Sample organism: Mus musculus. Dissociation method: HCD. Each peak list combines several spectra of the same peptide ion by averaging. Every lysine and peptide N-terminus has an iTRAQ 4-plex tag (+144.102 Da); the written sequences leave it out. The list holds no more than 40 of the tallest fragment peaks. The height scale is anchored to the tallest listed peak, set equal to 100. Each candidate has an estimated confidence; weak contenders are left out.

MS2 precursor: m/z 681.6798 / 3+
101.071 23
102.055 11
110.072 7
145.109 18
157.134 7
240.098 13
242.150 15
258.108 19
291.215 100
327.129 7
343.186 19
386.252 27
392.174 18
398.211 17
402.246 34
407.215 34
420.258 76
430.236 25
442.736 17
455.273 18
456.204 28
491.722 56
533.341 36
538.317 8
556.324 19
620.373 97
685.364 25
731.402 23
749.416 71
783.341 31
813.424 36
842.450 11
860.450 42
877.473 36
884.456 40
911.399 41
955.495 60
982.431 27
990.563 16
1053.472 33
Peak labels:
291.22,y(1) +K
420.26,y(2) +E
533.34,y(3) +L
620.37,y(4) +S
749.42,y(5) +E
877.47,y(6) +Q
990.56,y(7) +L
386.25,b(2) +QL
783.34,b(5) +S(+79.97)TE
911.40,b(6) +Q
982.43,b(7) +A
1053.47,b(8) +A
402.25,y(2)-H2O
731.40,y(5)-H2O
860.45,y(6)-NH3
430.24,y(6)-H2O++
455.27,b(3)-H3PO4
556.32,b(4)-H3PO4
685.36,b(5)-H3PO4
813.42,b(6)-H3PO4
884.46,b(7)-H3PO4
955.50,b(8)-H3PO4
240.10,int. EQ-H2O
242.15,int. LQ
258.11,int. EQ
101.07,imm Q
102.06,imm E
145.11,whole tag
Leading candidate: QLS(+79.97)TEQAALQESLEK
Estimated probability: 95%
Chemical formula: C78[13C]6H144N21[15N]2O33P
Backbone bonds with an ion: 11 of 14
Taxon: Mus musculus